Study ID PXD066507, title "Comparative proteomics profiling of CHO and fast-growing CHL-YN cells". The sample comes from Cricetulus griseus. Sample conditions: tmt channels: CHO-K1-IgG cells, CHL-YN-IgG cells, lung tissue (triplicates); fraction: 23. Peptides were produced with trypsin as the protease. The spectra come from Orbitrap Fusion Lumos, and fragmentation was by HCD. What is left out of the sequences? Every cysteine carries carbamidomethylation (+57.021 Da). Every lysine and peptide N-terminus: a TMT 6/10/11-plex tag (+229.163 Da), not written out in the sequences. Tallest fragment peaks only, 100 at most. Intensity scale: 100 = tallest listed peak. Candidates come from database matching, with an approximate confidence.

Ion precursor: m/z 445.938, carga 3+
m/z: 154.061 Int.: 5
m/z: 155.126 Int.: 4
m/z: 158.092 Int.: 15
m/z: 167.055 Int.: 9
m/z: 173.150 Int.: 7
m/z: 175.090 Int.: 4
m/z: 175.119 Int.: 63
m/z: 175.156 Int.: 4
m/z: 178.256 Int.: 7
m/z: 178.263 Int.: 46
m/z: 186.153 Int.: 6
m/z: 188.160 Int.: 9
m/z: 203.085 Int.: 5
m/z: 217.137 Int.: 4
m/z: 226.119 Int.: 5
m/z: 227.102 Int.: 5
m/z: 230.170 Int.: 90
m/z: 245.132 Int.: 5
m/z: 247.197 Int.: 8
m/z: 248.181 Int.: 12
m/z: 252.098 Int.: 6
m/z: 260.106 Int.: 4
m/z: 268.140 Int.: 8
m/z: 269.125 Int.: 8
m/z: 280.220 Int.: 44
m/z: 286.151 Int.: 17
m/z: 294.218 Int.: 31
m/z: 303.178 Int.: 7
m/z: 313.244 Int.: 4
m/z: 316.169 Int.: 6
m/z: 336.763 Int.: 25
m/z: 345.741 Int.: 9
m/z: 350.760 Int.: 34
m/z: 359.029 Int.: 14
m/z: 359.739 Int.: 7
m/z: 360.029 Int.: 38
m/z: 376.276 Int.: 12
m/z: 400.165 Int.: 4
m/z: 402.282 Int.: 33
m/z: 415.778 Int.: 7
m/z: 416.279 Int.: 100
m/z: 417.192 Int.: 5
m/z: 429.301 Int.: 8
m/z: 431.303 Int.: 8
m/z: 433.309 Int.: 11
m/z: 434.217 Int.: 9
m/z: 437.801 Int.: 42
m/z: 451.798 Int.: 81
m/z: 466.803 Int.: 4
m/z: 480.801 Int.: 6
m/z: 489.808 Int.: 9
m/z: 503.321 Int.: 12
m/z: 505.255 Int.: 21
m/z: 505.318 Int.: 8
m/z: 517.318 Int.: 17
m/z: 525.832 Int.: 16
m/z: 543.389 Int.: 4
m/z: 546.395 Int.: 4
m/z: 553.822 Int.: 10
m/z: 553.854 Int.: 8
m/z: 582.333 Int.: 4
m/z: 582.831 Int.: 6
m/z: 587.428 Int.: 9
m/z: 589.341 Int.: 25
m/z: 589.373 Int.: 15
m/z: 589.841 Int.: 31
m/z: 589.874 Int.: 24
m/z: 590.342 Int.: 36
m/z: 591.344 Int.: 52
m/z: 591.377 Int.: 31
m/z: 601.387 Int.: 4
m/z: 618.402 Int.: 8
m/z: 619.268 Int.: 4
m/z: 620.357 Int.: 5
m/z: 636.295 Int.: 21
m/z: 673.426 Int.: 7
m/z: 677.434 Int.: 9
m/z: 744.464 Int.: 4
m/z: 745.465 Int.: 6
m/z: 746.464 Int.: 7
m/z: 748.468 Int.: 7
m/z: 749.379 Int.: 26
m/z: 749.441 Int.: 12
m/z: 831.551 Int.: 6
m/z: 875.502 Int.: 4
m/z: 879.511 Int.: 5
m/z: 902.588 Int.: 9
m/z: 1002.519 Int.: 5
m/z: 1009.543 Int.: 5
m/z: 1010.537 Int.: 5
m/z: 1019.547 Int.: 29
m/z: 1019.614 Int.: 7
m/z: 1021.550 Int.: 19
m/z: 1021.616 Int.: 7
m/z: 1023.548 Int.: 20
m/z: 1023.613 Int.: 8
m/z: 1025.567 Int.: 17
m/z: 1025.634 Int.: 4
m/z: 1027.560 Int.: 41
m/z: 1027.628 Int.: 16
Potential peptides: {"KLMAMQR": "very strong"}
PTMs: only the fixed ones | Matched intensity: 36% | Bond coverage: 6 of 6 | Observed mass: 1334.792 Da
Annotation: 158.092 y1-NH3 | 175.119 y1 | 230.170 whole tag | 286.151 y2-NH3 | 294.218 b1^2 | 303.178 y2 | 316.169 internal LMA | 350.760 b2^2 | 416.279 b3^2 | 417.192 y3-NH3 | 434.217 y3 | 451.798 b4^2 | 505.255 y4 | 517.318 b5^2 | 587.428 b1 | 619.268 y5-NH3 | 636.295 y5 | 749.379 y6 | 831.551 b3 | 902.588 b4